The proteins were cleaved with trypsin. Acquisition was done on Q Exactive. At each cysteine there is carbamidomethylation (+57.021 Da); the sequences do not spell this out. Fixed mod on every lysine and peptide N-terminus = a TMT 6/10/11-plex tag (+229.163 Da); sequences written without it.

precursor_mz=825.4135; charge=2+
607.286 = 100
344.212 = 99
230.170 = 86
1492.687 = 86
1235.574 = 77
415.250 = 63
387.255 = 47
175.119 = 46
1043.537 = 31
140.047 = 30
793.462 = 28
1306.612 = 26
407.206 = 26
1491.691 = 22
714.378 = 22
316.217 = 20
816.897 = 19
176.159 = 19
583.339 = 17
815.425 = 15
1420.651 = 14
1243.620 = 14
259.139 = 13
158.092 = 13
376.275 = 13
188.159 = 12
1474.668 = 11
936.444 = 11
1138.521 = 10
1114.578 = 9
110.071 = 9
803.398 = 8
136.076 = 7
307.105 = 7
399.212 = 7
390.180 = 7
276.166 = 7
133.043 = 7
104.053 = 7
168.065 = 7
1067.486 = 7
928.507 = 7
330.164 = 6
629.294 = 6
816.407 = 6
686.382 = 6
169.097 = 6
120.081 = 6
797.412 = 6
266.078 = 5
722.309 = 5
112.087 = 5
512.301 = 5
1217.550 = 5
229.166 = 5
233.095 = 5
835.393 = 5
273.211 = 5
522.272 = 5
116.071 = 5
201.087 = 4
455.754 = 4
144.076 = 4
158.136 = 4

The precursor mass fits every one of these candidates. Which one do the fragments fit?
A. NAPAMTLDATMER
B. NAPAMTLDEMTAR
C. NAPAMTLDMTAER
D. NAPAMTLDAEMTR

The answer is D.

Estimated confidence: confident, 99%
Ions assigned: Imm-M (104.053), Imm-R-NH3 (112.087), y1-NH3 (158.092), int(AP) (169.097), y1 (175.119), int(AE) (201.087), whole tag (230.170), int(MT) (233.095), y2-NH3 (259.139), y2 (276.166), a1 (316.217), int(TLD) (330.164), b1 (344.212), a2 (387.255), y3-NH3 (390.180), y3 (407.206), b2 (415.250), b3 (512.301), b4 (583.339), y5 (607.286), int(PAMTLD) (629.294), a5 (686.382), b5 (714.378), y6 (722.309), b6-H2O (797.412), b6 (815.425), precursor-H2O++ (816.407), precursor-NH3++ (816.897), y7 (835.393), b7 (928.507), y8 (936.444), b8 (1043.537), y9 (1067.486), b9 (1114.578), y10 (1138.521), y11 (1235.574), b10 (1243.620), y12 (1306.612)